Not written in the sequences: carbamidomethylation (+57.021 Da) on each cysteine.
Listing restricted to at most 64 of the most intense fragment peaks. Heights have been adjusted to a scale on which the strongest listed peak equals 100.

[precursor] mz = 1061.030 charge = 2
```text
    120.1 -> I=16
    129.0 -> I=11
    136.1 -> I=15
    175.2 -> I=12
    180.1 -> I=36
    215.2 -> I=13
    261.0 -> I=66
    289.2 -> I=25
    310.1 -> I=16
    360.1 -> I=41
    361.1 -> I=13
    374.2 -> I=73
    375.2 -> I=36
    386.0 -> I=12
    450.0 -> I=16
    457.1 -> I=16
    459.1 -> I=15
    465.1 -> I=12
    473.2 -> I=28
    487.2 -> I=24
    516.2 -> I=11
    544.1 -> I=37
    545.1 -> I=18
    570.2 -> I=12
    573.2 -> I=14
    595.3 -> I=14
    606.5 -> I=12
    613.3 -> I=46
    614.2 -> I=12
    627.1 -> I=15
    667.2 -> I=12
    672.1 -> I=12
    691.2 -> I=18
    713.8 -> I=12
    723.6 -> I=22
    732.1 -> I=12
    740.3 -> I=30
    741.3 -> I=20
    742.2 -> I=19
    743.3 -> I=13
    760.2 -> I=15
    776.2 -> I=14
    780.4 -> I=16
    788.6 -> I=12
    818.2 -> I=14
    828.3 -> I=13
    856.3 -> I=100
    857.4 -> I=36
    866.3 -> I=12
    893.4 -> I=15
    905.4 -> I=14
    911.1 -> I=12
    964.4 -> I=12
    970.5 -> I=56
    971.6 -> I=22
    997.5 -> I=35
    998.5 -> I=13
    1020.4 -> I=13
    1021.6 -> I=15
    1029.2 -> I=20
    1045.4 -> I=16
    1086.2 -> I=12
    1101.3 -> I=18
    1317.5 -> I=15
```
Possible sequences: {"LM(+15.99)LLM(+15.99)GLSEMNPSQALANR": "confident"}
Modifications: oxidation on M2 and oxidation on M5
Molecular formula: C88H153N25O29S3
Explained intensity: 45%
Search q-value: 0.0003
Taxon: Drosophila melanogaster
Observed mass: 2120.045 Da
Fragment assignments: 856.3 = y8, 374.2 = b3, 261.0 = b2, 970.5 = y9, 360.1 = y3, 544.1 = y5, 857.4 = y8 isotope, 473.2 = y4, 289.2 = y2, 487.2 = b4, 971.6 = y9 isotope, 691.2 = b6, 545.1 = y5 isotope, 459.1 = a4, 1317.5 = y12, 1020.4 = b9, 361.1 = y3 isotope, 175.2 = y1

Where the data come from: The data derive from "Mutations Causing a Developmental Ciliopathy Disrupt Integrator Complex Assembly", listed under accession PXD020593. Organisms in this study: Drosophila melanogaster and Homo sapiens. Digestion enzyme: trypsin. Recorded on Orbitrap Fusion. The fragment scans are low resolution (about ±0.5 m/z).